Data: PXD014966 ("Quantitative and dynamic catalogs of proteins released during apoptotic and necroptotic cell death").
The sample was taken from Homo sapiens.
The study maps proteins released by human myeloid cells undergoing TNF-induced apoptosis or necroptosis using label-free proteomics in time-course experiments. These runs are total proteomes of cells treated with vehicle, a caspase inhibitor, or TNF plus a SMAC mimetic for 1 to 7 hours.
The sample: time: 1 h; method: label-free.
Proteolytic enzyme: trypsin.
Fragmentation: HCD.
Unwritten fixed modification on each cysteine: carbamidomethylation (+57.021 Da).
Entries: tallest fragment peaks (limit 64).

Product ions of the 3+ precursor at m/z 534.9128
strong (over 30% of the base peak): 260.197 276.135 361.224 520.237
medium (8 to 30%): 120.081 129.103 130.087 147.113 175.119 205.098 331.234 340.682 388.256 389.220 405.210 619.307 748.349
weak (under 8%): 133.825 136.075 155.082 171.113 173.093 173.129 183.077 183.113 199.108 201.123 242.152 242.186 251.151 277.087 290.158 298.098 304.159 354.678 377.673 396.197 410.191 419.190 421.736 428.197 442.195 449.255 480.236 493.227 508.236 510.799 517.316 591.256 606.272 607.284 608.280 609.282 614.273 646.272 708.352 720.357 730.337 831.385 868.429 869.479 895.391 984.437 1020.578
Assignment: TPLHCVM[+15.9949]EVDTER - very strong, 99%
Modified residues: oxidation on M7; Molecular formula: C65H107N19O24S2; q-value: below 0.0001; Organism: Homo sapiens
Fragment ions: y4 (520.237); y3 (405.210); y6 (748.349); y1 (175.119); y5 (619.307); b6 (708.352); y7-CH4SO (831.385); y10-CH4SO++ (614.273); a2 (171.113); b5 (609.282); y6-H2O (730.337); b7-H2O++ (419.190); b7++ (428.197); b6++ (354.678); y7 (895.391); y2 (304.159); y10++ (646.272); b2 (199.108); b8 (984.437); b4 (449.255); internal PLHC (508.236)